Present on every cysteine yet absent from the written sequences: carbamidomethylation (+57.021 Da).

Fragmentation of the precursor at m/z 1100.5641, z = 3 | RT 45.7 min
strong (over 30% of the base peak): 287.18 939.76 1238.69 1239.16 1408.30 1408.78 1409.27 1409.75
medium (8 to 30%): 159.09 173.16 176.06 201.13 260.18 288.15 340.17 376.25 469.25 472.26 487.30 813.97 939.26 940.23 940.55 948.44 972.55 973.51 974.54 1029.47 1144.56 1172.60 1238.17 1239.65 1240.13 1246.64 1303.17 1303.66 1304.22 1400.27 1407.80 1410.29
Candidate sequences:
1. SITGQPLEGMSTNLISVTEAVAKPDSSNPDLK (toss-up, 60%)
Fragment matches: 972.55 [y9]; 173.16 [a2]; 201.13 [b2]; 472.26 [y4]; 260.18 [y2]; 487.30 [b5]; 469.25 [b5-H2O]

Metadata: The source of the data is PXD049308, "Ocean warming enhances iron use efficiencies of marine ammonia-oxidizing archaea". Taxonomy: Nitrosopumilus maritimus SCM1. Sample conditions: strain: SCM1; material: whole cells; medium: trace metal clean medium with 1 mM ammonia. For digestion, trypsin was used. Measurements were performed with Orbitrap Fusion as the instrument. Fragments were measured at unit resolution, so match them within 0.5 m/z.